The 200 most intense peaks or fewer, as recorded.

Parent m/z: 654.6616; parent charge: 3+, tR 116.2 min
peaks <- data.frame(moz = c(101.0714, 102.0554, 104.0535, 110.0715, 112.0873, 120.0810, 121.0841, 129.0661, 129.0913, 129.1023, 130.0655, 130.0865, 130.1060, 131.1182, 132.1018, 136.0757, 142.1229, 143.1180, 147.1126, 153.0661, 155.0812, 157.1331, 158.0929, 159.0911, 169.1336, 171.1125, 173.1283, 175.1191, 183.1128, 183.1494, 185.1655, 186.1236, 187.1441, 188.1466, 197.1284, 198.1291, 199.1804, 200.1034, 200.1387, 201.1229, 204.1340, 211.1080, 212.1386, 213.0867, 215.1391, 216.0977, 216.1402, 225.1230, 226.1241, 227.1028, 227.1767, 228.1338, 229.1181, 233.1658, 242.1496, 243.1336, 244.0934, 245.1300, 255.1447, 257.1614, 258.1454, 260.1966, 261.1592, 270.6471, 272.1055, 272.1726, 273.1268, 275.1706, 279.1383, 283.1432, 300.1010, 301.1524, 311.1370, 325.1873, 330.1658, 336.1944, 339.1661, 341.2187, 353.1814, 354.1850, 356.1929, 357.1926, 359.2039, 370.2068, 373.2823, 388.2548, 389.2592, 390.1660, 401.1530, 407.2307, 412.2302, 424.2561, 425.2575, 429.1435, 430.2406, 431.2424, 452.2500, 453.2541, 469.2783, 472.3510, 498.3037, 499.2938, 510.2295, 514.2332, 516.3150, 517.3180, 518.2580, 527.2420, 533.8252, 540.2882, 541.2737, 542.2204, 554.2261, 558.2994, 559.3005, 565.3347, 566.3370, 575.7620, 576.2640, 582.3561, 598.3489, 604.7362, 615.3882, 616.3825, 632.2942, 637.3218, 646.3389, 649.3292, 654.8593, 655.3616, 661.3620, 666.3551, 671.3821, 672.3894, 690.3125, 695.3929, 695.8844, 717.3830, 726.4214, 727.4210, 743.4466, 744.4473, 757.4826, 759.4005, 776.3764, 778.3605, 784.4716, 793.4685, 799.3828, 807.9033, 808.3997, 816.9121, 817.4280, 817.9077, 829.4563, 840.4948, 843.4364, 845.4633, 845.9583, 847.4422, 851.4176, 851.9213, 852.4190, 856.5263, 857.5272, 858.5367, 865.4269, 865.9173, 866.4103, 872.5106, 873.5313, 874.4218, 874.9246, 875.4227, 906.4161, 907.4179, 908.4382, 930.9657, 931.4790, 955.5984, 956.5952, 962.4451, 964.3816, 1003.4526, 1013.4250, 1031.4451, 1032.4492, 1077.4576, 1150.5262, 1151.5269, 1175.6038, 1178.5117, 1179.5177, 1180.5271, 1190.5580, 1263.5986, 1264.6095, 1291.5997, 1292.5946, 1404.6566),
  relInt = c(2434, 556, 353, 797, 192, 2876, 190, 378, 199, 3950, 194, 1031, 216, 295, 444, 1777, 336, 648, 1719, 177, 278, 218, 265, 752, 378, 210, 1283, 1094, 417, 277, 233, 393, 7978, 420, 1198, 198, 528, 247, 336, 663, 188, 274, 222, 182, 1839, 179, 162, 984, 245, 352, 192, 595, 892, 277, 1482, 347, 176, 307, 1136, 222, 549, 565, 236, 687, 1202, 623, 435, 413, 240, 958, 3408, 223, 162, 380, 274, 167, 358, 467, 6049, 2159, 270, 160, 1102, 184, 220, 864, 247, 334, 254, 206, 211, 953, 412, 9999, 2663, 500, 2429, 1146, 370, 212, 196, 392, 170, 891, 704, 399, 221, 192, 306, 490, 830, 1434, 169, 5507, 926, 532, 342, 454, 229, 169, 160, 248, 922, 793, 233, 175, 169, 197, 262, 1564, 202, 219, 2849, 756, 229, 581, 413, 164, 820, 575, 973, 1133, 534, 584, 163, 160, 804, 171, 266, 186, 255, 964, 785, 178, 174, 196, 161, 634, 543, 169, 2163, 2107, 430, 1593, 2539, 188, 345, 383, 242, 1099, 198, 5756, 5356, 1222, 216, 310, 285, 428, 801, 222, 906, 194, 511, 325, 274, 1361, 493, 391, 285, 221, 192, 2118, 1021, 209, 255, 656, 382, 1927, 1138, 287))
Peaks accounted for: 175.1191 y1, 272.1726 y2, 359.2039 y3, 430.2406 y4, 558.2994 y5, 671.3821 y6, 336.1944 y6 2+, 784.4716 y7, 1175.6038 y10, 666.3551 y11 2+, 759.4005 y12 2+, 816.9121 y13 2+, 874.4218 y14 2+, 930.9657 y15 2+, 215.1391 b2, 330.1658 b3, 1031.4451 b8, 1178.5117 b9, 1291.5997 b10, 158.0929 y1-NH3, 255.1447 y2-NH3, 412.2302 y4-H2O, 540.2882 y5-H2O, 541.2737 y5-NH3, 270.6471 y5-H2O 2+, 807.9033 y13-H2O 2+, 808.3997 y13-NH3 2+, 865.4269 y14-H2O 2+, 865.9173 y14-NH3 2+, 197.1284 b2-H2O, 1013.4250 b8-H2O, 187.1441 a2, 1003.4526 a8, 1263.5986 a10, 101.0714 Imm-Q, 102.0554 Imm-E, 112.0873 Imm-R-NH3, 120.0810 Imm-F, 159.0911 Imm-W, 121.0841 Imm-F 13C, 188.1466 a2 13C, 216.1402 b2 13C, 431.2424 y4 13C, 559.3005 y5 13C, 672.3894 y6 13C, 874.9246 y14 2+ 13C, 875.4227 y14 2+ 13C2, 1032.4492 b8 13C, 1179.5177 b9 13C, 1180.5271 b9 13C2, 1264.6095 a10 13C, 1292.5946 b10 13C
Proposed sequence: TLDS(fo)WRDEFLIQASPR (prob. 0.90)
Elemental formula: C87H132N24O28
Theoretical neutral mass: 1960.9643 Da
Precursor error: -0.7 ppm
Bonds covered: 14 of 15
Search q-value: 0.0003
Protein: Ras-related protein Rab-7a (Rab7a, P51150)
Observed mass: 1960.963 Da

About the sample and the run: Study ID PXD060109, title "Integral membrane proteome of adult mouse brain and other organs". Taxon: Mus musculus. Experimental condition: genotype: wild type; material: heart; extract: integral membrane fraction (carbonate-extracted); time: adult. The digest was prepared with trypsin.